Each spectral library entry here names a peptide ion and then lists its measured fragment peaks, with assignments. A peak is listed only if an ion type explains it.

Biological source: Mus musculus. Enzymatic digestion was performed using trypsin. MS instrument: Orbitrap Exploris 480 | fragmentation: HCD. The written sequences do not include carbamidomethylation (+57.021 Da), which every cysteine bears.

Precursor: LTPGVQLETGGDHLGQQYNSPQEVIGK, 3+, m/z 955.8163
(110.071 49) imm(H), (129.102 49) y1-18
(147.113 31) y1, (186.123 20) y2-18
(187.144 65) a2, (204.134 100) y2
(215.139 53) b2, (254.150 81) internal-PGV
(317.218 89) y3, (355.160 48) internal-PQE
(382.208 95) internal-PGVQ, (416.287 34) y4
(454.230 33) internal-PQEV, (495.294 35) internal-PGVQL
(624.336 30) internal-PGVQLE, (770.442 71) y7
(857.475 33) y8, (884.442 86) y25^3
(898.425 24) y16-17^2, (963.969 21) y18^2
(971.519 33) y9, (1014.490 40) y19^2
(1070.502 28) y20-17^2, (1079.022 32) y20^2
(1134.578 34) y10, (1135.569 68) y21^2
(1191.076 32) y22-17^2, (1262.635 22) y11
(1277.632 26) y24^2, (1326.167 26) y25^2
(1326.665 52) y25^2 M+1, (1447.720 42) y13
ID confidence: 99%